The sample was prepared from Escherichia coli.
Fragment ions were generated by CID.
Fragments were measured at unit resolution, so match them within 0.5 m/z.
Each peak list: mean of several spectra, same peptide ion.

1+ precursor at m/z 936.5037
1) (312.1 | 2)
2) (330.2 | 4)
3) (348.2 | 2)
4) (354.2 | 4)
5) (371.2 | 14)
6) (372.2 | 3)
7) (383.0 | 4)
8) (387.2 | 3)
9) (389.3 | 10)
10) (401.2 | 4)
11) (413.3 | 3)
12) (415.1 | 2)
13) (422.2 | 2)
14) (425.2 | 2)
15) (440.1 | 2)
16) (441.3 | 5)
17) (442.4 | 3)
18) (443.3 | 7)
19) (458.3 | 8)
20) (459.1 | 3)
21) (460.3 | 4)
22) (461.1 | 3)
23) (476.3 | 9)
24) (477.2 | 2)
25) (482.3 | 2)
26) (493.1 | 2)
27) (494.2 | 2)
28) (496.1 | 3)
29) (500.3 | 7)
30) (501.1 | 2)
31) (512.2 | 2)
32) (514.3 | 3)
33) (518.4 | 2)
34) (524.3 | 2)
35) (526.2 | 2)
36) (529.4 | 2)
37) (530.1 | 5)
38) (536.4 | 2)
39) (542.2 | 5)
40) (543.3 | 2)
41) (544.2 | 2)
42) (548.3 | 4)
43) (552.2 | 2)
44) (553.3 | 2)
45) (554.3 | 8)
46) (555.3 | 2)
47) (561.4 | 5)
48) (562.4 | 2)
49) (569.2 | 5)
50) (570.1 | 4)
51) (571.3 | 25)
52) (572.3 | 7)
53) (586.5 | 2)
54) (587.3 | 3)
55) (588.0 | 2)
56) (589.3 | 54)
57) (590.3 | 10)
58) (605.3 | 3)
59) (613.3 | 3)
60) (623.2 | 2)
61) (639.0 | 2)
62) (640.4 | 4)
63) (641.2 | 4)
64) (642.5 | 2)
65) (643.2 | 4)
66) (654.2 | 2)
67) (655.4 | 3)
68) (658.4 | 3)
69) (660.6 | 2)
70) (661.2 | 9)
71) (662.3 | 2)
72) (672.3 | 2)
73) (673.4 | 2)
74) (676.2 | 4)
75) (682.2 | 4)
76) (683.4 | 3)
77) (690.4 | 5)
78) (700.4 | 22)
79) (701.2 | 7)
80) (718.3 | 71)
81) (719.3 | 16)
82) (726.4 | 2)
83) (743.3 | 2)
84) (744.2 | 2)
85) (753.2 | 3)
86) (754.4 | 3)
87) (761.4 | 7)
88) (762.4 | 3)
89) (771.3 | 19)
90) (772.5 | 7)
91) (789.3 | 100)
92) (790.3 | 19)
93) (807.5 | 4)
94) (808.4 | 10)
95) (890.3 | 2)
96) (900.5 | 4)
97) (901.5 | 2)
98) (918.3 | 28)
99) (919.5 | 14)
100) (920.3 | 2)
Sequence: KFISIEAE
Probability: 99%
Lower-ranked matches: none close
Mods: none
Elemental formula: C43H69N9O14
Calculated mass: 935.4964 Da
From protein: Large ribosomal subunit protein bL27 (rpmA, P0A7L8)
Protein positions: 78-85
Order not shown by the fragments: none
Identified fragments:
- 789.3: b7+
- 718.3: b6+
- 589.3: b5+
- 918.3: prec-H2O+
- 571.3: b5-H2O+
- 700.4: b6-H2O+
- 771.3: b7-H2O+
- 719.3: b6+ isotope
- 389.3: b3+
- 590.3: b5+ isotope
- 808.4: y7+
- 476.3: b4+
- 661.2: y6+
- 458.3: b4-H2O+
- 572.3: b5-H2O+ isotope
- 459.1: b4-H2O+ isotope
- 477.2: b4+ isotope
- 662.3: y6+ isotope